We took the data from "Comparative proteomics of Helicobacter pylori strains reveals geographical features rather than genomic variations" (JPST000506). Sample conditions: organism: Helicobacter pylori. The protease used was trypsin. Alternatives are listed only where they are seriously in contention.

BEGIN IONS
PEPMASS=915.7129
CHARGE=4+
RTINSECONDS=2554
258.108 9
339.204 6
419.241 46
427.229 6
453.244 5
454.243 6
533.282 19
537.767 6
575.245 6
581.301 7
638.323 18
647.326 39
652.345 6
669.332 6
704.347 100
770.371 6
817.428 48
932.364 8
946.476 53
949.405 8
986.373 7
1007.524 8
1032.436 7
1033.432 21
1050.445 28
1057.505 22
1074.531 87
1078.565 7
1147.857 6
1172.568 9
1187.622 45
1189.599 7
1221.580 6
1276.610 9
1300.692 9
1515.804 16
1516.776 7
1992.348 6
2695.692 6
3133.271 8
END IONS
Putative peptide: TSTADFNNQTPQINQAQTLANTLIQELGNNPFR
Certainty: 90%
Molecular formula: C156H247N47O55; Error: +6.8 ppm; Matched intensity: 73%; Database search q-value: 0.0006
Fragment assignments:
int QE: 258.108
int PQI: 339.204
y3: 419.241
int INQA: 427.229
int PQIN: 453.244
y4: 533.282
y9^2: 537.767
int PQINQ: 581.301
y5: 647.326
int PQINQA: 652.345
y6: 704.347
y7: 817.428
y8: 946.476
y9-NH3: 1057.505
y9: 1074.531
y10: 1187.622
y11: 1300.692
y13: 1515.804